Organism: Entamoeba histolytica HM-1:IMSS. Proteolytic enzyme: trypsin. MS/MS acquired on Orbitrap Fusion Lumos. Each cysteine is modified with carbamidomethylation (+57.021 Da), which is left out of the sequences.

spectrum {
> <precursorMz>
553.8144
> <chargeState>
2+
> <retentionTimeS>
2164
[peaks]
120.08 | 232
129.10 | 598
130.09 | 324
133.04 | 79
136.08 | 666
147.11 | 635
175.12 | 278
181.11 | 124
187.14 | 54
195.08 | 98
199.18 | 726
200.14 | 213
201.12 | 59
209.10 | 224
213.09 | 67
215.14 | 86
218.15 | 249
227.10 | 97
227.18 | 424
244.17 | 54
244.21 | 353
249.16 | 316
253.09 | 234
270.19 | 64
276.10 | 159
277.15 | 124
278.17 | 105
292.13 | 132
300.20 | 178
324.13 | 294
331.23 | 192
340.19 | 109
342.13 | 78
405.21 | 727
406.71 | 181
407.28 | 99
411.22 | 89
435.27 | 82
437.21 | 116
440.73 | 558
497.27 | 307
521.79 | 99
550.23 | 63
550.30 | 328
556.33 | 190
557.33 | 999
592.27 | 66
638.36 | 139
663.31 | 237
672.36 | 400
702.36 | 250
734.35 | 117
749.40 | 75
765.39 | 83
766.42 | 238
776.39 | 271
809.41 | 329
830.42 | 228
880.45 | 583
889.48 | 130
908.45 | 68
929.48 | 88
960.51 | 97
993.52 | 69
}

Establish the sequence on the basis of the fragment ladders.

With m/z 553.8144 and charge 2+, the precursor has a neutral mass of 1105.614 Da.

y-ion series, C-terminus onward, starting at 19.018 (water plus a proton):
y1 147.11: +128.09 = K
y2 218.15: +71.04 = A
y3 331.23: +113.08 = L/I
y5 557.33: +226.10 = possibly E + P
y6 672.36: +115.03 = D
y7 809.41: +137.05 = H
y8 880.45: +71.04 = A
From the last y ion to the intact peptide (MH+): 226.17 = perhaps L/I + L/I

From a start of one proton (1.007), the b ions read from the N-terminal end:
b2 227.18: +226.17 = perhaps L/I + L/I
b4 435.27: +208.09 = possibly A + H
b5 550.30: +115.03 = D
b7 776.39: +226.09 = possibly E + P
b8 889.48: +113.09 = L/I
b9 960.51: +71.03 = A
The gap from the last b ion to the whole peptide (MH+, less water) is 128.10, which corresponds to K

Putting the steps together: [gap 226.17]AHD[gap 226.09]LAK. This is not a full sequence. Mass does not tell L from I, so L stands for either.

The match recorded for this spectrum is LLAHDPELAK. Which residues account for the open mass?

- LL: calculated 226.168, observed 226.17
- PE: calculated 226.095, observed 226.09
Total: 1105.613 Da calculated, 1105.614 Da from the precursor.

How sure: confident
Assignments:
y1	147.11
y2	218.15
y3	331.23
y5	557.33
y6	672.36
y7	809.41
y7^2	405.21
y8	880.45
y8^2	440.73
y9^2	497.27
b2	227.18
b4	435.27
b5	550.30
b7	776.39
b8	889.48
b9	960.51
y1-H2O	129.10
y1-NH3	130.09
y2-H2O	200.14
y2-NH3	201.12
a2	199.18
a4	407.28
int AH-CO	181.11
int AH	209.10
int DP	213.09
int PE	227.10
int HD	253.09
int AHD	324.13
int PEL	340.19
int DPE	342.13
int PELA	411.22
int LAHD	437.21